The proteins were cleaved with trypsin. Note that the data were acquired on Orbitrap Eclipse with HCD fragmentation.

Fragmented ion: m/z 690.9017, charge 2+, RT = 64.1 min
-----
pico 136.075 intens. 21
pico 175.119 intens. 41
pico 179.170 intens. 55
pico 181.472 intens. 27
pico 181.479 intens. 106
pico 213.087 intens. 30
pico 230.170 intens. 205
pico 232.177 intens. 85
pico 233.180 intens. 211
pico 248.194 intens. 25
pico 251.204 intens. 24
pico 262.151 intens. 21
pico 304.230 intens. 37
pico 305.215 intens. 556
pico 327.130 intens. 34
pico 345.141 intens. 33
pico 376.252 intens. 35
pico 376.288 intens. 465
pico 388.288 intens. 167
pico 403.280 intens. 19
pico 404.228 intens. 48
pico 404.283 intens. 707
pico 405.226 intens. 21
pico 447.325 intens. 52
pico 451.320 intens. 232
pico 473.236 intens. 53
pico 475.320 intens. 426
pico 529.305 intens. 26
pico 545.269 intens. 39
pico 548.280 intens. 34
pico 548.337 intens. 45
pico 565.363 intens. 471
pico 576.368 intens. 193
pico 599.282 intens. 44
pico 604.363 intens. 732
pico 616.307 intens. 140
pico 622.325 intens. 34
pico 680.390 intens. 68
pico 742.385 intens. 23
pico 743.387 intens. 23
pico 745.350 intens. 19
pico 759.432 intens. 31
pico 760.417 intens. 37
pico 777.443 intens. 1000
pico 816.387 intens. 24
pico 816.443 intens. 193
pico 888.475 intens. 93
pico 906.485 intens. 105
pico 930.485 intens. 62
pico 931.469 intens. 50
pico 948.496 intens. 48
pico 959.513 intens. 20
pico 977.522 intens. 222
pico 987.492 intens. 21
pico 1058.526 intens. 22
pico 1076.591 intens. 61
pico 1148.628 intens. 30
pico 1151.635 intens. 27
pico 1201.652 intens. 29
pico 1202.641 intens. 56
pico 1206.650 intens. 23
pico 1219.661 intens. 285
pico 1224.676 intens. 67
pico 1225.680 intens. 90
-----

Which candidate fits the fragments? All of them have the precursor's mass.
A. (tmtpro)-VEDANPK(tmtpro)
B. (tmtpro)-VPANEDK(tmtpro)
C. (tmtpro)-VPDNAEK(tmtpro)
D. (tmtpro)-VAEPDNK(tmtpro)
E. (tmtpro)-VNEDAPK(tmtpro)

Answer: D
Looking at matched b and y ions, we get 4 for A, 5 for B, 4 for C, 11 for D and 4 for E.

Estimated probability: 0.99
Fragment ions:
  451.320 y1 +K(tmtpro)
  565.363 y2 +N
  680.390 y3 +D
  777.443 y4 +P
  906.485 y5 +E
  977.522 y6 +A
  404.283 b1 +(tmtpro)-V
  475.320 b2 +A
  604.363 b3 +E
  816.443 b5 +PD
  930.485 b6 +N
  548.337 y2-NH3
  759.432 y4-H2O
  760.417 y4-NH3
  888.475 y5-H2O
  959.513 y6-H2O
  376.288 a1
  447.325 a2
  576.368 a3
  213.087 internal PD
  327.130 internal PDN
  305.215 whole tag